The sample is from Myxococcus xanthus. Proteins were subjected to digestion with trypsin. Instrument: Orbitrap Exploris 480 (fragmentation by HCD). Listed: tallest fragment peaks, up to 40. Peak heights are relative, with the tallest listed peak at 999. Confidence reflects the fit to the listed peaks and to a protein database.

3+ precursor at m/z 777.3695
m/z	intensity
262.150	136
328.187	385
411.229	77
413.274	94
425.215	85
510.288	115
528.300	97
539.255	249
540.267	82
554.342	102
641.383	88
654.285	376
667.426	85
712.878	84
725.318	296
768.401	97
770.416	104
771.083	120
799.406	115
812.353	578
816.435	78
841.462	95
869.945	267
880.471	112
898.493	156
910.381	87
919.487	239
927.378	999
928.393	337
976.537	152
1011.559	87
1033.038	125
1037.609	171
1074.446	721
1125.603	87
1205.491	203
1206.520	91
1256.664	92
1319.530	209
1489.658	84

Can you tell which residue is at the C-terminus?
That is arginine (R).

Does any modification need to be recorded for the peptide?
Modifications to report: none.

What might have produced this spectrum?
LVDISLEAGLNMFDSADNYSR
Match probability: 99%
Alternative assignments: none in contention

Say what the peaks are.
mz,ion
262.150,y2
328.187,b3
425.215,y3
510.288,b5-H2O
528.300,b5
539.255,y4
641.383,b6
654.285,y5
725.318,y6
770.416,b7
812.353,y7
841.462,b8
880.471,b9-H2O
898.493,b9
927.378,y8
1011.559,b10
1074.446,y9
1125.603,b11
1205.491,y10
1256.664,b12
1319.530,y11
1489.658,y13

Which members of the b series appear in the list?
b3, b5, b6, b7, b8, b9, b10, b11 and b12.